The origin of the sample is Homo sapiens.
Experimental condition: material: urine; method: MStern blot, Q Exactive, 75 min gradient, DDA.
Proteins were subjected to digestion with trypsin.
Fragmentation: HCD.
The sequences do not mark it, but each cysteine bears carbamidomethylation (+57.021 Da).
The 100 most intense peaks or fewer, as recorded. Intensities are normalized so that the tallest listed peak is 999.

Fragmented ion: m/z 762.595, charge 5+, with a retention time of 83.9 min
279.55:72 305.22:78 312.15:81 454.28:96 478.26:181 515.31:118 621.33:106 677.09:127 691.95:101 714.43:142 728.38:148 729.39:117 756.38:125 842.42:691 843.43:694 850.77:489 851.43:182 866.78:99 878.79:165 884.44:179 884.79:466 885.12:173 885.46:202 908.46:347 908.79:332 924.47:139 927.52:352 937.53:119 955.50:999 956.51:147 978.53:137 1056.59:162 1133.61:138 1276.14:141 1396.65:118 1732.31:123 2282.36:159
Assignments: y4 = 454.28, b8^2+ = 478.26, y6 = 714.43, b6 = 728.38, b6 isotope = 729.39, b7 = 842.42, b7 isotope = 843.43, y22^3+ = 850.77, y23^3+ = 884.44, a8 = 927.52, b8 = 955.50, b8 isotope = 956.51
Ranking:
1. VREITENLMATGDLDQDGRISFDEFIKIFHGLK as its M+1 isotope (0.60)
Neutral mass: 3807.939 Da (M+1 peak)